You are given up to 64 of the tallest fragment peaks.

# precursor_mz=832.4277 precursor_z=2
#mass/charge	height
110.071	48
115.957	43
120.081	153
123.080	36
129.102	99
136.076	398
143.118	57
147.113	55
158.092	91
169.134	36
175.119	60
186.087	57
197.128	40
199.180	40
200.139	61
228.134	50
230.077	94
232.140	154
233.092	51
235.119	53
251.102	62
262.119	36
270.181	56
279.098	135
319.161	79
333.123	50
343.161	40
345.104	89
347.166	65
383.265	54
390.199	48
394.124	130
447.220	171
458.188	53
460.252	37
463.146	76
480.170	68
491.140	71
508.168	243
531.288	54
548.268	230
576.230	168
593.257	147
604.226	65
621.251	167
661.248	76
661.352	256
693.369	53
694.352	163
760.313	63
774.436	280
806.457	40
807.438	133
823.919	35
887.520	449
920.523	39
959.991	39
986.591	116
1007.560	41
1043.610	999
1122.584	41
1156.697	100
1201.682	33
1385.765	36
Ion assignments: 147.113 y1 +K, 319.161 y3 +GD, 390.199 y4 +A, 447.220 y5 +G, 548.268 y6 +T, 661.352 y7 +L, 774.436 y8 +I, 887.520 y9 +I, 986.591 y10 +V, 1043.610 y11 +G, 1156.697 y12 +I, 1385.765 y14 +DN, 279.098 b2 +YD, 394.124 b3 +D, 508.168 b4 +N, 621.251 b5 +I, 129.102 y1-H2O, 491.140 b4-NH3, 604.226 b5-NH3, 661.248 b6-NH3, 760.313 b7-NH3, 251.102 a2, 480.170 a4, 593.257 a5, 823.919 parent-NH3²⁺, 186.087 internal GAG, 200.139 internal NI-CO, 228.134 internal NI, 230.077 internal DN, 270.181 internal IGV, 343.161 internal DNI, 345.104 internal DDN, 383.265 internal IGVI, 458.188 internal DDNI, 136.076 immonium Y
Possible identities: {"YDDNIGVIILTGAGDK": "99%"}
PTMs: none; Calculated monoisotopic mass: 1662.8465 Da; Neutral mass: 1662.841 Da

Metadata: enzyme=trypsin. Mass spectrometer Orbitrap Exploris 480, fragmentation HCD.